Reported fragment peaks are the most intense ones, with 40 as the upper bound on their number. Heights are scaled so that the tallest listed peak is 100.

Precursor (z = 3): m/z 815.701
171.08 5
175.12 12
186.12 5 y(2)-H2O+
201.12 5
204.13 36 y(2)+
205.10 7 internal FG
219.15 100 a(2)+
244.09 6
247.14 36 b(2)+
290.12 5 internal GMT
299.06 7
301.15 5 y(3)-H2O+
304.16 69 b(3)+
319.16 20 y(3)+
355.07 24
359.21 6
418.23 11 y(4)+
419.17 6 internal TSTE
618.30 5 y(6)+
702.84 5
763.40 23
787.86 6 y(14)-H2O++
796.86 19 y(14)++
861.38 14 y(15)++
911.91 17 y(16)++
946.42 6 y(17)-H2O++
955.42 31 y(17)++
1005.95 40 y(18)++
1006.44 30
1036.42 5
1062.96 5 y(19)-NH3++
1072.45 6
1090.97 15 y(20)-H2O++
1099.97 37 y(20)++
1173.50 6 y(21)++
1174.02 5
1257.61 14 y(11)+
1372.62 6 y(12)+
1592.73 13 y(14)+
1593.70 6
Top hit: VFGMTSTEGYDH[Carbamidomethyl]TESKAEVDGK
How sure: about even
Close rivals: VFGMTSTEGYDHTE[Carbamidomethyl]SKAEVDGK, less likely; VFGMTSTEGYDHTESK[Carbamidomethyl]AEVDGK, less likely
Positional isomers that this scan does not fully resolve.
Measured neutral mass: 2444.081 Da

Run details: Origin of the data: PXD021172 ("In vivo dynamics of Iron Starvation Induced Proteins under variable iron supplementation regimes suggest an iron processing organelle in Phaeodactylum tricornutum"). The sample originates from Phaeodactylum tricornutum. The sample: material: cells. Enzymatic digestion was performed using trypsin. The measurements were made on Q Exactive Plus.